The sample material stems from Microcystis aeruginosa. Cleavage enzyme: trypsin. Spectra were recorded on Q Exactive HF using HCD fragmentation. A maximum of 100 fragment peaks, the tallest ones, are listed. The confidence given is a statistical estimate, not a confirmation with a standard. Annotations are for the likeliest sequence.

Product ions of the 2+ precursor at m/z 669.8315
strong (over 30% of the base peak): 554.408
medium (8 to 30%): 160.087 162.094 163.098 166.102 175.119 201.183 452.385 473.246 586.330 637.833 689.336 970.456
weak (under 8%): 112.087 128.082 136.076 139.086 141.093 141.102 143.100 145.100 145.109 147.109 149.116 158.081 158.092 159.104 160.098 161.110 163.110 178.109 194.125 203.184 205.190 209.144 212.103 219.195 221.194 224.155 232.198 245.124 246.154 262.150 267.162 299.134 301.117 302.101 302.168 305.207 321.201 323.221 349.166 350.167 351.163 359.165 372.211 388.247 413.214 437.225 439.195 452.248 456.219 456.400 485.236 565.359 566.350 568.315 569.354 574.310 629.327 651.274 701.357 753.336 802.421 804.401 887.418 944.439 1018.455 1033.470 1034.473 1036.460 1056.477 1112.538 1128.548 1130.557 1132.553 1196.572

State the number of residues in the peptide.
Number of residues: 9.

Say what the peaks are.
y5 (586.330), y1 (175.119), precursor-64^2 (637.833), y4 (473.246), b4-64 (689.336), y4-17 (456.219), y1-17 (158.092), y8 (887.418), b4 (753.336), immonium R-17 (112.087), y6 (701.357), b5-64 (802.421), b1 (452.248), y5-18 (568.315), y3-17 (359.165), y2 (262.150), b3-64 (574.310), y2-17 (245.124)

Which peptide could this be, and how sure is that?
[iTRAQ8plex]-M[Oxidation]GEDIPNSR (very high, 99%)

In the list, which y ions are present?
y1, y2, y4, y5, y6 and y8.

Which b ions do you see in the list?
b1 and b4.

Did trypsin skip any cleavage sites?
No missed sites.

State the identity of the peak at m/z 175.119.
m/z 175.119, ion y1, the last residue (R), charge 1+.